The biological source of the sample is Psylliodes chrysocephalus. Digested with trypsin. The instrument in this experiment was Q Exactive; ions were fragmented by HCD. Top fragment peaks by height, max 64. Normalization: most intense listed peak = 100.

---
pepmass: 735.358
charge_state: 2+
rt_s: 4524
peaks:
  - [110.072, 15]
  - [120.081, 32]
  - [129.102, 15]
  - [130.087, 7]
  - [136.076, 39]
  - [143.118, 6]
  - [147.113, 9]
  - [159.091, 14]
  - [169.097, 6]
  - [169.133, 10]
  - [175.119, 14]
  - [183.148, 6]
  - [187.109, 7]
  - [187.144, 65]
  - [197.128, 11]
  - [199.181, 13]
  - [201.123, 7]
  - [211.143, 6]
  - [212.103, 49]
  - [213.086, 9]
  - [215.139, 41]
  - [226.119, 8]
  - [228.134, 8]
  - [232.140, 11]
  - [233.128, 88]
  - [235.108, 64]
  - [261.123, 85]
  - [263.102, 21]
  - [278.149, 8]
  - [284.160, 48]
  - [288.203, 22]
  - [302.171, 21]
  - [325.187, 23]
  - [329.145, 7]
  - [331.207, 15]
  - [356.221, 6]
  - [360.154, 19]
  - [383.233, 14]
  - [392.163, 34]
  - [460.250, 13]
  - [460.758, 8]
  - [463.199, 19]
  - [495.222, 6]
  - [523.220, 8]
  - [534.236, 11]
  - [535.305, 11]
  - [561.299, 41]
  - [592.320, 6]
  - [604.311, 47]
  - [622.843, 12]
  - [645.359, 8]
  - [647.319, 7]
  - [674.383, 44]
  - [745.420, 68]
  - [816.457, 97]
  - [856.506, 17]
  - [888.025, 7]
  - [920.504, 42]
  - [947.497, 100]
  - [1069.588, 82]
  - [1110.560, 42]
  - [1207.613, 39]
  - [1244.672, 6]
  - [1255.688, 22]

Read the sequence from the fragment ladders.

With a charge of 2+, the precursor at m/z 735.358 amounts to 1468.701 Da as a neutral molecule.

Here is the y series, read from the C-terminus and starting from water plus a proton (19.018):
y1 175.119: +156.101 = R
y2 232.140: +57.021 = G
y3 331.207: +99.067 = V
y4 460.250: +129.043 = E
y5 561.299: +101.049 = T
y6 674.383: +113.084 = L/I
y7 745.420: +71.037 = A
y8 816.457: +71.037 = A
y9 947.497: +131.040 = M
y10 1110.560: +163.063 = Y
y11 1207.613: +97.053 = P
MH+ exceeds the last y ion by 262.10, corresponding to a gap that may be D + F, or M + M (this step gives no order)

b ladder from the N-terminus, baseline proton = 1.007:
b2 263.102: +262.095 = a gap that may be D + F, or M + M (this step gives no order)
b3 360.154: +97.052 = P
b4 523.220: +163.066 = Y

Sequence with mass gaps: [gap 262.095]PYMAALTEVGR. L stands for leucine or isoleucine, which have the same mass.

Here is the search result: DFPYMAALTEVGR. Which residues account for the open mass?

Gap 262.095 -> DF (262.095)
Its calculated mass is 1468.702 Da, and the precursor gives 1468.701.

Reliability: 0.99
Fragment matches:
y9	947.50
y8	816.46
int(PY-28)	233.13
int(PY)	261.12
y7	745.42
int(LT-28)	187.14
a2	235.11
y11^2+	604.31
y6	674.38
y10	1110.56
int(LT)	215.14
y5	561.30
imm Y	136.08
y11	1207.61
int(PYM)	392.16
imm F	120.08
b2	263.10
b3	360.15
int(PYMA)	463.20
y3	331.21
y1	175.12
y4	460.25
int(PYMAA)	534.24
int(LT-18)	197.13
y2	232.14
b4	523.22
int(PYMAAL)	647.32
a4	495.22